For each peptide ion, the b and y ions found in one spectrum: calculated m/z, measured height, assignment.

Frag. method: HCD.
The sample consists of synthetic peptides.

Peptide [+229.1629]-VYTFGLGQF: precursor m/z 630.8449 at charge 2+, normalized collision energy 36
166.086[10%] y1
294.145[2%] y2
329.239[15%] b1
492.302[11%] b2
593.350[27%] b3
740.418[16%] b4
797.440[100%] b5
910.524[15%] b6
967.545[10%] b7

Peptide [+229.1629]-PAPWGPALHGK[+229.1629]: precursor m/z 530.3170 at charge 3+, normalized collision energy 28
285.682[100%] y3++
342.224[21%] y4++
376.276[13%] y1
377.742[1%] y5++
398.260[16%] b2
426.269[21%] y6++
433.297[100%] y2
454.779[15%] y7++
495.313[2%] b3
547.819[2%] y8++
570.356[75%] y3
578.827[28%] b9++
596.345[13%] y9++
607.338[6%] b10++
631.864[2%] y10++
681.392[12%] b4
683.440[11%] y4
738.414[33%] b5
754.477[5%] y5
851.530[2%] y6
906.503[24%] b7
1019.588[24%] b8

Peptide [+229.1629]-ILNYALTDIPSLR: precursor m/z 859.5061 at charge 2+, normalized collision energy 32
175.119[13%] y1
288.203[2%] y2
343.254[28%] b1
456.338[17%] b2
472.288[15%] y4
570.381[14%] b3
585.372[100%] y5
700.399[3%] y6
733.445[12%] b4
801.446[5%] y7
804.482[14%] b5
914.531[7%] y8
917.566[10%] b6
985.568[10%] y9
1018.613[4%] b7
1133.640[65%] b8
1148.631[8%] y10
1246.724[13%] b9
1262.674[13%] y11
1375.758[21%] y12
1543.893[2%] b12

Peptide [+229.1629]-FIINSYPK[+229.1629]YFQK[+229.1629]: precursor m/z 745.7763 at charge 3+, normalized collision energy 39
376.276[28%] y1
377.239[100%] b1
490.323[67%] b2
504.334[16%] y2
586.366[2%] y5++
603.407[30%] b3
634.892[16%] y6++
651.403[20%] y3
711.431[4%] b8++
716.424[3%] y7++
717.450[31%] b4
759.940[2%] y8++
804.482[21%] b5
814.466[18%] y4
866.497[2%] b10++
967.545[7%] b6
1171.724[2%] y5
1268.777[11%] y6

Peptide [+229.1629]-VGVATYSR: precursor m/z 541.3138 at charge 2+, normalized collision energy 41
175.119[100%] y1
262.151[13%] y2
329.239[31%] b1
386.260[38%] b2
425.214[12%] y3
485.328[62%] b3
526.262[10%] y4
556.366[82%] b4
597.299[17%] y5
657.413[81%] b5
696.367[8%] y6
753.389[75%] y7
820.477[14%] b6

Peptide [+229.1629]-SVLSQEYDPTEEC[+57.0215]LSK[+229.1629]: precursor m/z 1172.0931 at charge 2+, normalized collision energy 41
317.202[100%] b1
376.276[28%] y1
416.271[82%] b2
463.308[30%] y2
529.355[42%] b3
576.392[9%] y3
616.387[21%] b4
736.422[9%] y4
744.445[11%] b5
865.465[5%] y5
873.488[13%] b6
994.508[3%] y6
1036.551[3%] b7
1095.555[1%] y7
1151.578[9%] b8
1192.608[9%] y8

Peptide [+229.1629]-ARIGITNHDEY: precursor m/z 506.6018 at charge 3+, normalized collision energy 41
182.081[9%] y1
229.158[3%] b2++
301.207[2%] b1
314.211[2%] b4++
370.753[1%] b5++
421.276[9%] b6++
457.308[2%] b2
478.298[100%] b7++
546.827[3%] b8++
604.341[6%] b9++
627.414[1%] b4
740.498[1%] b5
841.546[3%] b6
955.589[8%] b7

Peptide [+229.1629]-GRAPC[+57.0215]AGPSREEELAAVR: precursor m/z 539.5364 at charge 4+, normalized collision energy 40
175.119[100%] y1
257.669[10%] b3++
274.187[10%] y2
345.224[8%] y3
386.210[6%] b5++
387.207[3%] y10+++
413.891[8%] b10+++
416.262[28%] y4
450.240[23%] b7++
499.919[10%] b12+++
529.346[23%] y5
542.282[13%] b9++
542.933[21%] b13+++
580.628[15%] b14+++
604.307[20%] b15+++
620.333[4%] b10++
627.986[15%] b16+++
628.833[12%] y11++
657.344[26%] y12++
658.388[21%] y6
661.009[6%] b17+++
692.863[22%] y13++
772.878[15%] y14++
787.431[13%] y7
813.896[7%] b13++
821.404[22%] y15++
899.472[6%] b7
905.957[6%] b15++
916.473[12%] y8

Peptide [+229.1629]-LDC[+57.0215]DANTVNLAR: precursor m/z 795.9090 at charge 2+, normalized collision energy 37
175.119[71%] y1
246.156[10%] y2
343.254[33%] b1
359.240[11%] y3
458.281[68%] b2
473.283[11%] y4
572.352[11%] y5
618.312[10%] b3
733.339[79%] b4
804.376[31%] b5
858.479[100%] y8
918.419[37%] b6
973.506[12%] y9
1019.467[32%] b7
1118.535[13%] b8
1133.537[56%] y10
1232.578[23%] b9
1248.564[35%] y11
1345.662[7%] b10

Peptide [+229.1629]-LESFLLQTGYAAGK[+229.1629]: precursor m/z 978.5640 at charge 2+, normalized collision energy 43
343.254[75%] b1
376.276[37%] y1
433.297[65%] y2
472.297[93%] b2
504.334[49%] y3
559.329[96%] b3
575.371[33%] y4
706.397[100%] b4
738.435[12%] y5
795.456[20%] y6
819.481[78%] b5
896.504[20%] y7
932.565[29%] b6
1024.562[8%] y8
1060.624[13%] b7
1137.646[7%] y9
1161.672[2%] b8
1218.693[3%] b9
1250.731[3%] y10
1381.756[3%] b10
1452.794[1%] b11
1484.831[1%] y12